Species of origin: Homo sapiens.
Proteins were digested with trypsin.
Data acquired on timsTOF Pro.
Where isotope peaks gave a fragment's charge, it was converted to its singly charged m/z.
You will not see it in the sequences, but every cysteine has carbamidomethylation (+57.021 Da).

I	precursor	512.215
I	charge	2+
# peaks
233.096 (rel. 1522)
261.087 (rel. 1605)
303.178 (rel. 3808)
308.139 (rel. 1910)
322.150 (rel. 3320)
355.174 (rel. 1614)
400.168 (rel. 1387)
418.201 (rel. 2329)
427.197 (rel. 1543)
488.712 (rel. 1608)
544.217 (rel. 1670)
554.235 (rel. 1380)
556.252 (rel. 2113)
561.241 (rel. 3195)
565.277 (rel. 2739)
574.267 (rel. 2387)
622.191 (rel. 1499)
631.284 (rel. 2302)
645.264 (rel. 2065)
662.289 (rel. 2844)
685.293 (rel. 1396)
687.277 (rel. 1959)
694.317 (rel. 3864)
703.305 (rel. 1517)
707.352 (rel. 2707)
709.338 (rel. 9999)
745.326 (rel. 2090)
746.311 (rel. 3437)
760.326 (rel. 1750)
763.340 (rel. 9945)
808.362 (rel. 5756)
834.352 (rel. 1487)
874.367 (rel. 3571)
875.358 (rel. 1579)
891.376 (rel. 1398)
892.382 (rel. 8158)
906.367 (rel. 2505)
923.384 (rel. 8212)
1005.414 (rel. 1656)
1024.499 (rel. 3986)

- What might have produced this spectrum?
  METTHSFGN (firm, 99%)

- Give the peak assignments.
  233.096 (a2+) | 261.087 (b2+) | 427.197 (internal-TTHS) | 544.217 (y5-NH3+) | 561.241 (y5+) | 645.264 (y6-NH3+) | 662.289 (y6+) | 687.277 (b6+) | 745.326 (y7-H2O+) | 746.311 (y7-NH3+) | 763.340 (y7+) | 834.352 (b7+) | 874.367 (y8-H2O+) | 875.358 (y8-NH3+) | 891.376 (b8+) | 892.382 (y8+)